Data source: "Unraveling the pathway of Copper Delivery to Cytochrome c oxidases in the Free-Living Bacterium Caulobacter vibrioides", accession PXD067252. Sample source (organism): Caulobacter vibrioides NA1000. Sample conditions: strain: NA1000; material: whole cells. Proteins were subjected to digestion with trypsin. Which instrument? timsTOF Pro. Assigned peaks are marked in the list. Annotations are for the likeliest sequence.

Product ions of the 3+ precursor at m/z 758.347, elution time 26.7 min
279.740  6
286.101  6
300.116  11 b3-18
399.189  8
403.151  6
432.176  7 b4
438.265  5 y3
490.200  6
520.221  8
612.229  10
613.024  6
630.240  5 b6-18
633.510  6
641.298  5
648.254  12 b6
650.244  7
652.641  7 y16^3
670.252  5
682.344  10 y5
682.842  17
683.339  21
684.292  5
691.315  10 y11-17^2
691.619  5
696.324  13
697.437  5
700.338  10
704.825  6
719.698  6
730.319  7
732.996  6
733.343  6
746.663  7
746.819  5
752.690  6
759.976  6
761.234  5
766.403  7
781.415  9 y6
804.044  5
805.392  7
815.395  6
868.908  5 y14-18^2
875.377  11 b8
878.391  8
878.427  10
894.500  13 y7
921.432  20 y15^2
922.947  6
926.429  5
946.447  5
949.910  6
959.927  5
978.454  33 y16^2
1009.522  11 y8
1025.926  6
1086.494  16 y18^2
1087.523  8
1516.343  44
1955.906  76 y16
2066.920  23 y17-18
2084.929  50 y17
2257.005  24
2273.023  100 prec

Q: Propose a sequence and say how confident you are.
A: TSQ[+0.9840]NSELNNM[+15.9949]QDLVEDYKK
Probability correct: 95%
Could also be: n/a